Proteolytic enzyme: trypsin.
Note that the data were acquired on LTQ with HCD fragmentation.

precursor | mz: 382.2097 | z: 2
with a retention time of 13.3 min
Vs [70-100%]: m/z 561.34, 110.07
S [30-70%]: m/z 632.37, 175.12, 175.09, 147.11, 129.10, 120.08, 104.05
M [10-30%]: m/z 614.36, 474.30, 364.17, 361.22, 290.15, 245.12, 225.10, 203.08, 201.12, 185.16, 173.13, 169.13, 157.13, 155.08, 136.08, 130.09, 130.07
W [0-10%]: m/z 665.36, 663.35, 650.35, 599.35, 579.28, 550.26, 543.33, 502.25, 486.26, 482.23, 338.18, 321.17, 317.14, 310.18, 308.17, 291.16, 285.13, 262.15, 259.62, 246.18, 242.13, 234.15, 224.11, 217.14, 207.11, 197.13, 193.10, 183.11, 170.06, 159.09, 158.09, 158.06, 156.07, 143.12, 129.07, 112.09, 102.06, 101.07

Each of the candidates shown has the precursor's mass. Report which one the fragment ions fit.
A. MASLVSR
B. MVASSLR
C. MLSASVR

A - MASLVSR.

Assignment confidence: near certain
Annotation:
ion	m/z
imm M	104.05
imm R-NH3	112.09
y1-NH3	158.09
a2	175.09
y1	175.12
b2	203.08
y2-NH3	245.12
y2	262.15
y3	361.22
y4	474.30
y5-H2O	543.33
y5	561.34
y6-H2O	614.36
y6	632.37